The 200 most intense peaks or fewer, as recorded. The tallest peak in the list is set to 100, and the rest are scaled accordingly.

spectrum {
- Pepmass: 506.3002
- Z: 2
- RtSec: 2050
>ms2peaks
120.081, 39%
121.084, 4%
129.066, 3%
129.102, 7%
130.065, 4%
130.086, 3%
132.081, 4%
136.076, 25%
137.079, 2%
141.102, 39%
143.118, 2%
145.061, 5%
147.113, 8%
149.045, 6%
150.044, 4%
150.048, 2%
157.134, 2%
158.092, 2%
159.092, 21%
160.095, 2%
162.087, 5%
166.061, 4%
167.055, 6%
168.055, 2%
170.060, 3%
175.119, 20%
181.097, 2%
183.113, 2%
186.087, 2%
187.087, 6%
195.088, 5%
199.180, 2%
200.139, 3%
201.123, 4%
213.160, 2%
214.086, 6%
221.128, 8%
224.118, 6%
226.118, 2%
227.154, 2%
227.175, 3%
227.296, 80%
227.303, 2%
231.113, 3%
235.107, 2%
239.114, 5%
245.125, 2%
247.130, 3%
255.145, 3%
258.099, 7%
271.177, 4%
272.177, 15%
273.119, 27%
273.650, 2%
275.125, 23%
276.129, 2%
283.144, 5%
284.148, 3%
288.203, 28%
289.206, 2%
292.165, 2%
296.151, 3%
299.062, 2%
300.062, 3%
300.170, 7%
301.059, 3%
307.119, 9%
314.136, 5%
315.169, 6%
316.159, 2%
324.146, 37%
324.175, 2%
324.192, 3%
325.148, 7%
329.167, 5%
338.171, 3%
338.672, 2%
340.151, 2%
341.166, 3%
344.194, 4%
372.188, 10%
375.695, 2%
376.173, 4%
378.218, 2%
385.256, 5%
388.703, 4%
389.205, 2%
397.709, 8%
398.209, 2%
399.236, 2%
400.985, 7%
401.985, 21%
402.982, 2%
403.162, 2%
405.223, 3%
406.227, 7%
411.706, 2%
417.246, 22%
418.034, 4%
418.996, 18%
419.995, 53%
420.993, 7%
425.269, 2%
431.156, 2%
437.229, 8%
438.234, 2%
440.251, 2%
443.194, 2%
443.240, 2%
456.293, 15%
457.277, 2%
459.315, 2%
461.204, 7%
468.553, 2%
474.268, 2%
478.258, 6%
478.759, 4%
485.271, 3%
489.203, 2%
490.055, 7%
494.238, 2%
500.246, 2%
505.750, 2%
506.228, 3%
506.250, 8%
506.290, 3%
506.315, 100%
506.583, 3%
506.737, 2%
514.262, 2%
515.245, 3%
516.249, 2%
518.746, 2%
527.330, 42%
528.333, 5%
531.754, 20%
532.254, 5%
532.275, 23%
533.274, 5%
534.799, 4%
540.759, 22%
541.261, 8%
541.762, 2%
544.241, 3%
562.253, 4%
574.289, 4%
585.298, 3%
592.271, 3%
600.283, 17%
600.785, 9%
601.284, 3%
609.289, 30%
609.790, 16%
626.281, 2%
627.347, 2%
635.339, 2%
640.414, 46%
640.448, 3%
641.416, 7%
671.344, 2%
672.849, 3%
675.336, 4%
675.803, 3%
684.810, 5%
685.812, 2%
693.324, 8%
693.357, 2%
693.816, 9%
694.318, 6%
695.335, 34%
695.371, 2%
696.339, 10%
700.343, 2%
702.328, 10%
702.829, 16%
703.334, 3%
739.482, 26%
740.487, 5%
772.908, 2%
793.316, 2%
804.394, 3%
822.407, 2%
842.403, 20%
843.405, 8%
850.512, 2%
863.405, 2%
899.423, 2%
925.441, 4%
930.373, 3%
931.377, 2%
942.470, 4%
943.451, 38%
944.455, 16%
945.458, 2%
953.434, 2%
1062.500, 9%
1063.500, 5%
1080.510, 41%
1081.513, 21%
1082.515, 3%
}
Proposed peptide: SGQVLAALPR
Estimated confidence: 0.99
Error: -1.4 ppm | Explained intensity: 14% | Bonds covered: 7 of 9 | Source protein: Carboxypeptidase B2 (CPB2, Q96IY4) | Location: 25-34 | Observed mass: 1010.586 Da | Cleavage: one end was not made by the enzyme | Residues the ladder does not order: S1-G2, L8-P9
What each peak is: 145.061 b2, 158.092 y1-NH3, 175.119 y1, 245.125 a3, 255.145 y2-NH3, 273.119 b3, 344.194 a4, 372.188 b4, 385.256 y3, 456.293 y4, 457.277 a5, 485.271 b5, 527.330 y5, 528.333 y5 isotope, 627.347 b7, 640.414 y6, 641.416 y6 isotope, 739.482 y7, 740.487 y7 isotope, 850.512 y8-NH3

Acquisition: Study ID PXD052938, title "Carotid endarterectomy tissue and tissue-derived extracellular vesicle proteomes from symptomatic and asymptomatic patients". Material from Homo sapiens was analysed. Protein digestion was performed with trypsin. Precursors were fragmented using HCD; instrument: Orbitrap Exploris 480.